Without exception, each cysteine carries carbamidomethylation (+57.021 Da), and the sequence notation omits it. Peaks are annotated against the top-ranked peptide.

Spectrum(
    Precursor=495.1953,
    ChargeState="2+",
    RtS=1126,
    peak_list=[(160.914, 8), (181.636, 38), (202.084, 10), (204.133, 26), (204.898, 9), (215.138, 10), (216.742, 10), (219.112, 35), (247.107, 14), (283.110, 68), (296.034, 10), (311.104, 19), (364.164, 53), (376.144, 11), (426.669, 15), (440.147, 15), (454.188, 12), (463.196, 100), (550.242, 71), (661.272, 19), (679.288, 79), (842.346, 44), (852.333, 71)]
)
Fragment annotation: 204.133 y2 | 247.107 b2-CH4SO | 283.110 a2 | 311.104 b2 | 364.164 y3 | 440.147 b3 | 463.196 precursor-CH4SO^2 | 550.242 y4 | 661.272 y5-H2O | 679.288 y5 | 842.346 y6
Candidate: M(ox)YEWCGK 99%
Modified residues: oxidation on M1
Mass error: -2.2 ppm
Matched intensity: 68%
Cleavages seen: 5 of 6
Protein match: 1,3-beta-glucanosyltransferase GAS1 (GAS1, P22146)
Measured neutral mass: 988.376 Da
Stretches of unproven order: G6-K7

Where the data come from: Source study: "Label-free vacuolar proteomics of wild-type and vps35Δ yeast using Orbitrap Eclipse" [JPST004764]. The origin of the sample is Saccharomyces cerevisiae. The sample: strain: BY4741; material: isolated vacuoles; genotype: wild type; time: stationary phase. Proteolysis was carried out with trypsin. Run on Orbitrap Eclipse, fragmented with HCD.